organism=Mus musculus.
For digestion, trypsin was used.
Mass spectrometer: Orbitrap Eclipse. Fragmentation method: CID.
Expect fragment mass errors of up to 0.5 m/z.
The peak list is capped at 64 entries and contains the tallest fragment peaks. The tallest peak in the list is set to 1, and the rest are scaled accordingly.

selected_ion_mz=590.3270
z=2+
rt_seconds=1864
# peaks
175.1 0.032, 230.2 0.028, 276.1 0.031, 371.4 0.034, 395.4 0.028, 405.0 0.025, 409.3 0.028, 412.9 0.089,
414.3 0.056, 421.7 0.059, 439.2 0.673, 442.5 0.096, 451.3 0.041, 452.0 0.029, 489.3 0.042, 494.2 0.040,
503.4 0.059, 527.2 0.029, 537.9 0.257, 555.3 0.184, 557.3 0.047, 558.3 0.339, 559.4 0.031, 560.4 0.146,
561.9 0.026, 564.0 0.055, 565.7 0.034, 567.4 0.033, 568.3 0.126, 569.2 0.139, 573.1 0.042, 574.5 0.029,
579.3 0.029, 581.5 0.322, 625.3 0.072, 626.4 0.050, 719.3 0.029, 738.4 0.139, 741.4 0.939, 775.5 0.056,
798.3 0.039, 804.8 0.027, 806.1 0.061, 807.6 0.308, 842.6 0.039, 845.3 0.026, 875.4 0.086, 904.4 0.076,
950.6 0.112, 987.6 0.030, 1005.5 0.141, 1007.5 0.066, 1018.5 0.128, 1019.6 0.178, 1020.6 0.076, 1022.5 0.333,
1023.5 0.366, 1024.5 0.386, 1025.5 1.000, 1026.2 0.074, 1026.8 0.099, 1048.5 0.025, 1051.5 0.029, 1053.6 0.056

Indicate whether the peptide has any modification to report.
Yes, namely a TMTpro tag on the N-terminus.

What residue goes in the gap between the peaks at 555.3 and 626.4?
A difference of 71.1 is observed; it matches alanine (A), residue mass 71.0.

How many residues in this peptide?
Residues: 7.

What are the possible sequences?
[+304.2071]-HIADTYR, probable

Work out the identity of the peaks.
741.4 b4, 439.2 y3, 581.5 p-H2O^2+, 555.3 b2, 1005.5 b6, 738.4 y6, 442.5 b1, 412.9 b5-H2O^2+, 625.3 y5, 414.3 a1, 626.4 b3, 842.6 b5, 175.1 y1, 987.6 b6-H2O

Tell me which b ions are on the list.
b1, b2, b3, b4, b5 and b6.

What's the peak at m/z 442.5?
Peak m/z 442.5 -> b1: the first residue (H), charge 1+.

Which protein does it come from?
Inactive hydroxysteroid dehydrogenase-like protein 1 (Hsdl1, Q8BTX9), residues 110 to 116.

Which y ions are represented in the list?
y1, y3, y5 and y6.